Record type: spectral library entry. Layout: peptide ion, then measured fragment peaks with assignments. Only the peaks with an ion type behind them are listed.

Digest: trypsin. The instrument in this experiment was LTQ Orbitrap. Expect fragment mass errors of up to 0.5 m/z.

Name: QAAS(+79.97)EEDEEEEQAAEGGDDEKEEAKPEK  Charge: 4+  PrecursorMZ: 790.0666
373.2;38 = y3+
501.2;70 = y4+
598.3;54 = b6-H3PO4+
602.1;102 = y10++
678.2;56 = b6-H2O+
716.3;590 = y13++
771.8;194 = y14-H2O++
781.3;160 = y14++
816.6;1000 = y15++
821.6;337 = y22+++
852.0;457 = y16++
864.6;326 = y23+++
916.0;48 = y17++
971.6;222 = y18-H2O++ or b9-H3PO4+
980.4;156 = y18++
986.9;114 = b19-H3PO4++ or y26+++
1045.1;75 = y19++
1069.2;78 = b9+
1198.4;58 = b10+
1202.6;40 = y10+
Confidence: very high

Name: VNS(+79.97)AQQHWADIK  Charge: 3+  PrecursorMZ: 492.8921
214.2;26 = b2+
260.1;273 = y2+
549.0;34 = y9++
551.7;70 = b9++
560.3;219 = b10-H3PO4++
583.4;103 = y10-H3PO4++
609.4;1000 = b10++
632.2;189 = y5+ or y10++
640.6;195 = y11-H3PO4++
689.6;112 = y11++
1004.3;25 = b9-H3PO4+
Confidence: very high